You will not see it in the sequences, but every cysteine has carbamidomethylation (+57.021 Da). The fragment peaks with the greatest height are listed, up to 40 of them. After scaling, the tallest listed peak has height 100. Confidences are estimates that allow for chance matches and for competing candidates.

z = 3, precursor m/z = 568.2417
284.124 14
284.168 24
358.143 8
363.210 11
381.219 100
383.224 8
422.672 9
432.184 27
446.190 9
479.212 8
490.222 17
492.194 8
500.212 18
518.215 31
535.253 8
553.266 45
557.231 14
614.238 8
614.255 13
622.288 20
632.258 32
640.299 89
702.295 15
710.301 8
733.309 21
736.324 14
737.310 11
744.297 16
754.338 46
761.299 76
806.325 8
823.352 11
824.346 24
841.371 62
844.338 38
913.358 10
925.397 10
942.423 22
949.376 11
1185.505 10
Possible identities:
- PGESFGGETSNSGDPHK - 99%
Mods: none
Elemental formula: C70H103N21O29
Calculated mass: 1701.7231 Da
Explained intensity: 86%
Bonds covered: 10 of 16
Residues the ladder does not order: P1-E3, S4-F5, G13-D14, H16-K17
Peak labels: 284.124: b3; 284.168: y2; 363.210: y3-H2O; 381.219: y3; 479.212: y4-NH3; 490.222: a5; 500.212: b5-H2O; 518.215: b5; 535.253: y5-H2O; 553.266: y5; 557.231: b6-H2O; 614.255: b7-H2O; 622.288: y6-H2O; 632.258: b7; 640.299: y6; 710.301: y14++; 733.309: a8; 736.324: y7-H2O; 737.310: y7-NH3; 754.338: y7; 761.299: b8; 823.352: y8-H2O; 824.346: y8-NH3; 841.371: y8; 844.338: b9-H2O; 925.397: y9-NH3; 942.423: y9; 949.376: b10; 1185.505: y12

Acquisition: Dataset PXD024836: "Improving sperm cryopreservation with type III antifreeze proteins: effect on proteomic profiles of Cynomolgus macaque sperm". Experimental condition: organism: Macaca fascicularis; material: sperm. Proteins were digested with trypsin. Analysis was carried out on timsTOF Pro.